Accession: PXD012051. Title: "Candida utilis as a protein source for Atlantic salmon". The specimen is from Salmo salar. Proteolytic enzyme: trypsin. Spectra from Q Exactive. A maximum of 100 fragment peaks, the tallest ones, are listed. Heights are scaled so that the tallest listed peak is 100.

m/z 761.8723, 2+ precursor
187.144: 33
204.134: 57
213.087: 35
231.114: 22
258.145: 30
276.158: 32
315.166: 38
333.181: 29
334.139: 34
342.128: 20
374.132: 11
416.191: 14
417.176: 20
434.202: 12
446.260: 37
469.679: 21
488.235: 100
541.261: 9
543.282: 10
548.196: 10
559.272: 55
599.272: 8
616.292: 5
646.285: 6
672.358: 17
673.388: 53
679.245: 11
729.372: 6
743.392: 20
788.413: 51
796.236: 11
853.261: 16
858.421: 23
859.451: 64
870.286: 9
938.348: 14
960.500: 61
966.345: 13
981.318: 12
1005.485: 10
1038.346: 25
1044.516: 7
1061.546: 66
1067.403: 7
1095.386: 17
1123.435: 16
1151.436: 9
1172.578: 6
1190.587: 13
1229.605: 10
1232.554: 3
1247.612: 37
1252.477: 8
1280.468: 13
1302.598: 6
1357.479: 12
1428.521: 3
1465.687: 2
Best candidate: GAFGETTADLNLEGK
Estimated confidence: almost certain, 99%
Calculated mass: 1521.7311 Da | Precursor error: -0.7 ppm | Backbone bonds with an ion: 8 of 14 | Protein: Apolipoprotein B-100 (LOC106571178, A0A1S3M854) | Location: 1669-1683 | Protein's organism: Salmo salar | Neutral mass: 1521.730 Da
Marked peaks: 204.13 -> y2 | 315.17 -> y3-H2O | 334.14 -> int(FGE) | 446.26 -> y4 | 543.28 -> y5-NH3 | 646.29 -> b7-H2O | 673.39 -> y6 | 788.41 -> y7 | 859.45 -> y8 | 960.50 -> y9 | 1044.52 -> y10-NH3 | 1061.55 -> y10 | 1229.61 -> y12-H2O | 1247.61 -> y12